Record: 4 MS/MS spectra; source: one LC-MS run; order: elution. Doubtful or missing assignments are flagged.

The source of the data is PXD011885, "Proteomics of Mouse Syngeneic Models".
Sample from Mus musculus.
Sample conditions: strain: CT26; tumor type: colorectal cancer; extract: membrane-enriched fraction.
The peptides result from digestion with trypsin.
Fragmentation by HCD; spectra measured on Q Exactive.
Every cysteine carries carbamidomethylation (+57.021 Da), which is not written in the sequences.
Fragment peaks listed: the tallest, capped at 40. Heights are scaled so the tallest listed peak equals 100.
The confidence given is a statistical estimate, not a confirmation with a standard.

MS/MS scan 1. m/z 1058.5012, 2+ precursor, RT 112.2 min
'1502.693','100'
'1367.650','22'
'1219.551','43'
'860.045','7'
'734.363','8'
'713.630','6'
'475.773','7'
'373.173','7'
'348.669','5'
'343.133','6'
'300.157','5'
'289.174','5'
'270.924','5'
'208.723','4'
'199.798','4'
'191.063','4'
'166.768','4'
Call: GLSDLQPWPEQMAIACGSR
Confidence: weak, 60%
Not ruled out: something else - weak, 40%
Measured neutral mass: 2114.988 Da
Peak labels: {"y7": 734.363, "y11": 1219.551, "y13": 1502.693, "b4": 373.173}

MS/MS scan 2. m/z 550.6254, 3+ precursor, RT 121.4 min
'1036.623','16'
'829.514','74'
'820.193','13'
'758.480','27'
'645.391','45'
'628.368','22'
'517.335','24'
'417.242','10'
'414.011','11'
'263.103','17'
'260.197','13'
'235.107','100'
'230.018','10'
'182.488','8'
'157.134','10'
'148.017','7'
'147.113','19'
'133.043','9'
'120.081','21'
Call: DFGECVIALQASVIK
Confidence: very strong, 99%
Elemental formula: C73H120N18O23S
Monoisotopic mass: 1648.8494 Da
Error: +3.0 ppm
Measured neutral mass: 1648.854 Da
Peak labels: {"y1": 147.113, "y2": 260.197, "y5": 517.335, "y6": 645.391, "y7": 758.480, "y8": 829.514, "b2": 263.103, "y6-NH3": 628.368, "a2": 235.107, "immonium F": 120.081, "immonium C(cam)": 133.043}

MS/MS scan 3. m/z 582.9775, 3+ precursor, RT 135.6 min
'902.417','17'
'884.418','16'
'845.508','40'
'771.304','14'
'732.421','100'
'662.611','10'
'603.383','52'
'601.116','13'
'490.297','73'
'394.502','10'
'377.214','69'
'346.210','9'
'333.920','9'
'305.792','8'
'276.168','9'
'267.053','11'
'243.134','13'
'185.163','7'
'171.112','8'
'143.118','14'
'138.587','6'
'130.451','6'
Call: GLGTDEDTLIEILTTR
Confidence: strong, 90%
Elemental formula: C74H127N19O29
Monoisotopic mass: 1745.9047 Da
Error: +3.4 ppm
Measured neutral mass: 1745.911 Da
Peak labels: {"y2": 276.168, "y2++": 138.587, "y3": 377.214, "y4": 490.297, "y5": 603.383, "y6": 732.421, "y7": 845.508, "b2": 171.112, "b9": 902.417, "a2": 143.118, "internal-IE": 243.134}

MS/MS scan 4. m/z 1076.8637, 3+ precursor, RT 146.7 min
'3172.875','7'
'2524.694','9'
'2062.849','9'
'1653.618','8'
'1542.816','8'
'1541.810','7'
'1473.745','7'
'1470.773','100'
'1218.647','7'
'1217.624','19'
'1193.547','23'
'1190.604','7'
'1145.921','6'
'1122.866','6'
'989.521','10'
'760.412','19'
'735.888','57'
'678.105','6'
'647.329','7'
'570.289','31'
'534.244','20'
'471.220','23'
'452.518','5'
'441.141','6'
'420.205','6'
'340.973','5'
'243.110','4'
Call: DLQNVSTGDVNVEMNAAPGVDLTQLLNNMR
Confidence: strong, 90%
Elemental formula: C133H222N40O49S2
Monoisotopic mass: 3227.5551 Da
Error: +4.4 ppm
Measured neutral mass: 3227.569 Da
Peak labels: {"y3": 420.205, "y4": 534.244, "y5": 647.329, "y6": 760.412, "y8": 989.521, "y10": 1217.624, "y13": 1470.773, "y13++": 735.888, "y14": 1541.810, "b4": 471.220, "b5": 570.289, "internal-QN": 243.110, "y14 M+1": 1542.816}